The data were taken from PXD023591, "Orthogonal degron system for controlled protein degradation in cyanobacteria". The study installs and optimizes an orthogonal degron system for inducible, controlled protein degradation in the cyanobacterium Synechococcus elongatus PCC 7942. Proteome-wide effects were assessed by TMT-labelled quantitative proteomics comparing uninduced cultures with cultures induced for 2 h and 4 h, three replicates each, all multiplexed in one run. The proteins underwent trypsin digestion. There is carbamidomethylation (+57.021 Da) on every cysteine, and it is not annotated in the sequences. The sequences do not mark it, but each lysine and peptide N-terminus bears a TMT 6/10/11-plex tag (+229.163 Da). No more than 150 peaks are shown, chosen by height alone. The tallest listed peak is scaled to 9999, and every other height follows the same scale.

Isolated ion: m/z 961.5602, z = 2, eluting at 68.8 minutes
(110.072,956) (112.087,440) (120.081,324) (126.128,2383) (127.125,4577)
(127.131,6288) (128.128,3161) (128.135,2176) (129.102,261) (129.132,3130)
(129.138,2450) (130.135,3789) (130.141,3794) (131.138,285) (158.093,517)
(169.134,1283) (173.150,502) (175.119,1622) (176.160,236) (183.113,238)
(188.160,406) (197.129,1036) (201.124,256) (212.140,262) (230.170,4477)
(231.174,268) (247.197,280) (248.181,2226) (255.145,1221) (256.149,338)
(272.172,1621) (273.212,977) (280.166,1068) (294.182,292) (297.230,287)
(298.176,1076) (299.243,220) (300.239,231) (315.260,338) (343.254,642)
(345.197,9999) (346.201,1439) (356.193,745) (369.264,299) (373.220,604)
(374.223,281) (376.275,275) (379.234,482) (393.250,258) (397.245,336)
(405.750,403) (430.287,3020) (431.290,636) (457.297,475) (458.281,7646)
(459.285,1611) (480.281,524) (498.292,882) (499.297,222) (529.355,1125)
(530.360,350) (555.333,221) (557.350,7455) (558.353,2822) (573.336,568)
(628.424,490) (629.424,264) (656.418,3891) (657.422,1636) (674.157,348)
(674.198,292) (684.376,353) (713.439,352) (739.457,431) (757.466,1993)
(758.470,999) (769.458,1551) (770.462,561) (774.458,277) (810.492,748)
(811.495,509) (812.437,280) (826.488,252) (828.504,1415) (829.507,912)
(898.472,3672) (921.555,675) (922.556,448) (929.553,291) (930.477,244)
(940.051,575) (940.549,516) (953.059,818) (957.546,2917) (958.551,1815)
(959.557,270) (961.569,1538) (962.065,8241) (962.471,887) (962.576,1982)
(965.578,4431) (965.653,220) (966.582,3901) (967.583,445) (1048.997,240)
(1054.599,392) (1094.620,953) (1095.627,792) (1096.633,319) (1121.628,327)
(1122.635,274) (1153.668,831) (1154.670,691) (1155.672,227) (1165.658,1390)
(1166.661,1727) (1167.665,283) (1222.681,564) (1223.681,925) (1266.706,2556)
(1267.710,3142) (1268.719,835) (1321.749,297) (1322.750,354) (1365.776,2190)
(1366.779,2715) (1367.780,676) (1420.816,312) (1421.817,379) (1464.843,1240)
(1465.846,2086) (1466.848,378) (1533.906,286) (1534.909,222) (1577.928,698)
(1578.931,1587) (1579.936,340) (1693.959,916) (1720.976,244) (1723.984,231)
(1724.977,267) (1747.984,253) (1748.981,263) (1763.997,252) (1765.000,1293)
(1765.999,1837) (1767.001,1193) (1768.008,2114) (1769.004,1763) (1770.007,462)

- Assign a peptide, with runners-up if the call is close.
  1) DIVVTAEPVPVTVTPR	0.99

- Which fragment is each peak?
  imm R-17 = 112.087; reporter ion = 126.128; reporter ion = 127.125; reporter ion = 127.131; reporter ion = 128.128; reporter ion = 128.135; reporter ion = 129.132; reporter ion = 129.138; reporter ion = 130.135; reporter ion = 130.141; reporter ion = 131.138; y1-17 = 158.093; internal-PV-28 = 169.134; y1 = 175.119; internal-VT-18 = 183.113; internal-PV = 197.129; internal-VT = 201.124; tag ion = 230.170; tag ion iso1 = 231.174; y2-17 = 255.145; y2-17 iso1 = 256.149; y2 = 272.172; internal-PVT-18 = 280.166; internal-PVP = 294.182; internal-PVT = 298.176; b1 = 345.197; b1 iso1 = 346.201; y3-17 = 356.193; y3 = 373.220; y3 iso1 = 374.223; internal-PVPV = 393.250; internal-VPVT = 397.245; a2 = 430.287; a2 iso1 = 431.290; b2 = 458.281; b2 iso1 = 459.285; internal-PVTVT = 498.292; internal-PVTVT iso1 = 499.297; a3 = 529.355; a3 iso1 = 530.360; b3 = 557.350; b3 iso1 = 558.353; y5 = 573.336; a4 = 628.424; a4 iso1 = 629.424; b4 = 656.418; b4 iso1 = 657.422; b5-18 = 739.457; b5 = 757.466; b5 iso1 = 758.470; y7 = 769.458; y7 iso1 = 770.462; b6-18 = 810.492; b6-18 iso1 = 811.495; b6 = 828.504; b6 iso1 = 829.507; a7 = 929.553; b7 = 957.546; b7 iso1 = 958.551; b7 iso2 = 959.557; y9 = 965.578; y9 iso1 = 966.582; y9 iso2 = 967.583; b8 = 1054.599; y10 = 1094.620; y10 iso1 = 1095.627; y10 iso2 = 1096.633; b9 = 1153.668; b9 iso1 = 1154.670; b9 iso2 = 1155.672; y11 = 1165.658; y11 iso1 = 1166.661; y11 iso2 = 1167.665; y12 = 1266.706; y12 iso1 = 1267.710; y12 iso2 = 1268.719; y13 = 1365.776; y13 iso1 = 1366.779; y13 iso2 = 1367.780; y14 = 1464.843; y14 iso1 = 1465.846; y14 iso2 = 1466.848; y15 = 1577.928

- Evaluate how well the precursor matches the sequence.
  The mass error is -1.5 ppm, as the calculated m/z is 961.5616.

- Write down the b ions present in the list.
  b1, b2, b3, b4, b5, b6, b7, b8 and b9.

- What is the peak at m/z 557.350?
  Assignment for m/z 557.350: b3, i.e. the first 3 residues (DIV), charge 1+.